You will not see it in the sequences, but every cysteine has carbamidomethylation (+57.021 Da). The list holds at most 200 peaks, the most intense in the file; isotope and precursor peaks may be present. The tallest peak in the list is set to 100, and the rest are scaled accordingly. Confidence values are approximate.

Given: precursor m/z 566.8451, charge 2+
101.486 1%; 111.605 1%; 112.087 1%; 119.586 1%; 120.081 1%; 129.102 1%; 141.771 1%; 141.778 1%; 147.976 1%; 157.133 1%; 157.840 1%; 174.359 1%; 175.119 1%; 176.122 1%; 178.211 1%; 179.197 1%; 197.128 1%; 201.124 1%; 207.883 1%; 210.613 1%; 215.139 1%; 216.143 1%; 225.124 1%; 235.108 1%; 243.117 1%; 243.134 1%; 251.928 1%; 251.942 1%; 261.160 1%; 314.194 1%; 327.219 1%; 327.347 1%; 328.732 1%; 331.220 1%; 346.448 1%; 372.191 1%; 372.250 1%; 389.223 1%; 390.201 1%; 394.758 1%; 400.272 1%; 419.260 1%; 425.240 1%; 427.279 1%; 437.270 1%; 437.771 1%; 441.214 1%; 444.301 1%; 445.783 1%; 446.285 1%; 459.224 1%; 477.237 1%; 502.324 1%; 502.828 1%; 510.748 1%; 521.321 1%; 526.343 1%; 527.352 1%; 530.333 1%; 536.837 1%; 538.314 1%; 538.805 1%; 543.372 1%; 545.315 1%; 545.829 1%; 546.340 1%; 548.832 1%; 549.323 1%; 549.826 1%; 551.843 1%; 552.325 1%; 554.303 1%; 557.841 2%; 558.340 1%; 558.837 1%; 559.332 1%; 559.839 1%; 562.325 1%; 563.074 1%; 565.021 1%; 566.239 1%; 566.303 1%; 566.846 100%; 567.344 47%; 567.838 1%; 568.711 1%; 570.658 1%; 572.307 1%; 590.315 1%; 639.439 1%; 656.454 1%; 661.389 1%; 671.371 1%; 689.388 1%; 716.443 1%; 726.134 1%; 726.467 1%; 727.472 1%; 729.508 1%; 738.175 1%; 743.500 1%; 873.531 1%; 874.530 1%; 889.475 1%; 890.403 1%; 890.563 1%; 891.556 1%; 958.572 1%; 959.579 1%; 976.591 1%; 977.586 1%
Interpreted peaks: 112.087 imm. R-NH3, 120.081 imm. F, 175.119 y1, 176.122 y1 13C, 201.124 SL internal, 215.139 a2, 216.143 a2 13C, 225.124 b2-H2O, 235.108 FS internal, 243.134 b2, 261.160 IF internal, 314.194 y2-NH3, 328.732 y5 2+, 331.220 y2, 372.191 b3-H2O, 372.250 y6 2+, 390.201 b3, 427.279 y3-NH3, 437.270 y7-NH3 2+, 437.771 y7-NH3 2+ 13C, 444.301 y3, 445.783 y7 2+, 446.285 y7 2+ 13C, 459.224 b4-H2O, 477.237 b4, 502.324 y8 2+, 502.828 y8 2+ 13C, 526.343 y4-NH3, 527.352 y4-NH3 13C, 543.372 y4, 557.841 precursor-H2O 2+, 558.340 precursor-H2O 2+ 13C, 558.837 precursor-H2O 2+ 13C2, 562.325 a5, 566.846 precursor 2+, 567.344 precursor 2+ 13C, 572.307 b5-H2O, 590.315 b5, 639.439 y5-NH3, 656.454 y5, 661.389 a6, 671.371 b6-H2O, 689.388 b6, 726.467 y6-NH3, 727.472 y6-NH3 13C, 743.500 y6, 873.531 y7-NH3, 874.530 y7-NH3 13C, 890.563 y7, 958.572 b8, 959.579 b8 13C
Proposed peptides:
* EIFSLVLRR	99%
Mods: none | Formula: C52H89N15O13 | Theoretical neutral mass: 1131.6764 Da | Precursor error: -0.7 ppm | Matched intensity: 99% | Cleavages seen: 8 of 8 | Observed mass: 1131.676 Da | Residues the ladder does not order: none

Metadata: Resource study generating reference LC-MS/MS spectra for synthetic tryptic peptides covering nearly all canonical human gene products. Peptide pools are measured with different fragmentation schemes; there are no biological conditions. The sample: run type: standard. Peptide fragmentation: HCD. Source: synthetic peptides.